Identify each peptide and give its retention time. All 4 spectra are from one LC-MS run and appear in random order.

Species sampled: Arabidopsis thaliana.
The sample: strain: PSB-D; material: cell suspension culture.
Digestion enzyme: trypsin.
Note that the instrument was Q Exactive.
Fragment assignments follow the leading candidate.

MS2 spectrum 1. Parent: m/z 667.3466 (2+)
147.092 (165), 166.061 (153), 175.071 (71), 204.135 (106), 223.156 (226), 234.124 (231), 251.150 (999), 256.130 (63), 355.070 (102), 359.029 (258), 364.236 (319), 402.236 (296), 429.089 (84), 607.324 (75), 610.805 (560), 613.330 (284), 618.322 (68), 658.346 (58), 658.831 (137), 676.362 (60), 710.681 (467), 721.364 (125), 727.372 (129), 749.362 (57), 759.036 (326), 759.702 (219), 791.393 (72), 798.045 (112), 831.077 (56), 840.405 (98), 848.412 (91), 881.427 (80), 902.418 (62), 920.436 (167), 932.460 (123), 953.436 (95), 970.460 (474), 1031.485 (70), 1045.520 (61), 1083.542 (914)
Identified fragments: 204.135 -> y2 | 402.236 -> y4 | 613.330 -> y6 | 727.372 -> y7 | 970.460 -> y9 | 1083.542 -> y10 | 610.805 -> y11²⁺ | 251.150 -> b2 | 364.236 -> b3 | 607.324 -> b5 | 721.364 -> b6 | 932.460 -> b8 | 953.436 -> y9-NH3 | 223.156 -> a2 | 658.346 -> precursor-H2O²⁺ | 658.831 -> precursor-NH3²⁺ | 256.130 -> PTG internal
Assignment: LHINENPNPTGK
Estimated probability: 99%
Eluted at 22.8 min

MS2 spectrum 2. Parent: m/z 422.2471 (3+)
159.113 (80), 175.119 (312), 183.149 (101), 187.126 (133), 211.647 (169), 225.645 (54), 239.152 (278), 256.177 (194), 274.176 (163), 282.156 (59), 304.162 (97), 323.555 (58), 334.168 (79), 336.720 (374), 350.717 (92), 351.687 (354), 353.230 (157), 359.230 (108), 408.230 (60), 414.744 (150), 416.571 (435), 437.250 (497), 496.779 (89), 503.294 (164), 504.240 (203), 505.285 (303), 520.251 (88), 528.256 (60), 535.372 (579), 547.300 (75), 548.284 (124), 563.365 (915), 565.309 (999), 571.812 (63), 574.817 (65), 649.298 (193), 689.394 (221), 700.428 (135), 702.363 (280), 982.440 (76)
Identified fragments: 175.119 -> y1 | 437.250 -> y3 | 565.309 -> y4 | 702.363 -> y5 | 351.687 -> y5²⁺ | 408.230 -> y6²⁺ | 505.285 -> y8²⁺ | 256.177 -> b2 | 353.230 -> b3 | 225.645 -> b4²⁺ | 563.365 -> b5 | 700.428 -> b6 | 350.717 -> b6²⁺ | 414.744 -> b7²⁺ | 547.300 -> y4-H2O | 548.284 -> y4-NH3 | 574.817 -> y9-NH3²⁺ | 239.152 -> b2-NH3 | 535.372 -> a5 | 416.571 -> precursor-NH3³⁺ | 528.256 -> HQYV internal
Assignment: VRPPLHQYVR
Estimated probability: 99%
Eluted at 23.2 min

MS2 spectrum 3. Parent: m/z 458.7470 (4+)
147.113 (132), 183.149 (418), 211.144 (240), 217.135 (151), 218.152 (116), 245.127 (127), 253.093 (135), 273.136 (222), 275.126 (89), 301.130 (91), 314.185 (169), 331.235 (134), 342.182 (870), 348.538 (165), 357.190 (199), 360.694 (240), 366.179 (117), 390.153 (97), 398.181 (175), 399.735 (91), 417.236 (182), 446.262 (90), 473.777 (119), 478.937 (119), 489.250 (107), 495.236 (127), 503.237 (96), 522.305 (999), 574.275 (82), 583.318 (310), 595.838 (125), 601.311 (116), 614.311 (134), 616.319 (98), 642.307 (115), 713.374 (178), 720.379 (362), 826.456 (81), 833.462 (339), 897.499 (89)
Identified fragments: 147.113 -> y1 | 218.152 -> y2 | 331.235 -> y3 | 446.262 -> y4 | 583.318 -> y5 | 720.379 -> y6 | 360.694 -> y6²⁺ | 833.462 -> y7 | 417.236 -> y7²⁺ | 473.777 -> y8²⁺ | 522.305 -> y9²⁺ | 348.538 -> y9³⁺ | 595.838 -> y10²⁺ | 478.937 -> y12³⁺ | 301.130 -> b2 | 398.181 -> b3 | 495.236 -> b4 | 642.307 -> b5 | 616.319 -> b10-H2O²⁺ | 273.136 -> a2 | 614.311 -> a5 | 183.149 -> PI-CO internal | 211.144 -> PI internal | 217.135 -> PF-CO internal | 245.127 -> PF internal | 253.093 -> HD internal | 275.126 -> HH internal | 342.182 -> PPF internal | 366.179 -> HDI internal | 390.153 -> HHD internal | 489.250 -> PPFF internal | 503.237 -> IHHD internal | 713.374 -> PIIHHD internal
Assignment: NWPPFFPIIHHDIAK
Estimated probability: 99%
Eluted at 41.3 min

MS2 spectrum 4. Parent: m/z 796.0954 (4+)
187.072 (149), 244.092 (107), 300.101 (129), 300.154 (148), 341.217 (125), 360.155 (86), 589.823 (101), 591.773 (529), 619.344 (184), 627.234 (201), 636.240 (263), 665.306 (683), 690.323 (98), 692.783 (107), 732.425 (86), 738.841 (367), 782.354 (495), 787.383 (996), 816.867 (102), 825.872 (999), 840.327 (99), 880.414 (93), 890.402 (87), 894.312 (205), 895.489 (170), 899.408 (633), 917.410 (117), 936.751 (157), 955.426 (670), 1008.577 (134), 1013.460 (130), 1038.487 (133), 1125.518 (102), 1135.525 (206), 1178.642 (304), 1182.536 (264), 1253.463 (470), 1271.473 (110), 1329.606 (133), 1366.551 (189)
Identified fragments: 787.383 -> y7 | 1038.487 -> y10 | 1125.518 -> y11 | 1182.536 -> y12 | 591.773 -> y12²⁺ | 1329.606 -> y13 | 665.306 -> y13²⁺ | 738.841 -> y14²⁺ | 782.354 -> y15²⁺ | 825.872 -> y16²⁺ | 899.408 -> y17²⁺ | 1013.460 -> y19²⁺ | 1135.525 -> y21²⁺ | 917.410 -> y27³⁺ | 955.426 -> y29³⁺ | 187.072 -> b2 | 1271.473 -> b14 | 636.240 -> b14²⁺ | 692.783 -> b15²⁺ | 816.867 -> y16-H2O²⁺ | 890.402 -> y17-H2O²⁺ | 300.101 -> b3-H2O | 894.312 -> b11-H2O | 1253.463 -> b14-H2O | 627.234 -> b14-H2O²⁺ | 1366.551 -> b15-H2O | 360.155 -> DPF internal
Assignment: EGMGGGGGGHDPFDIFSSFFGSGGHPFGSHSR
Estimated probability: 99%
Eluted at 46.8 min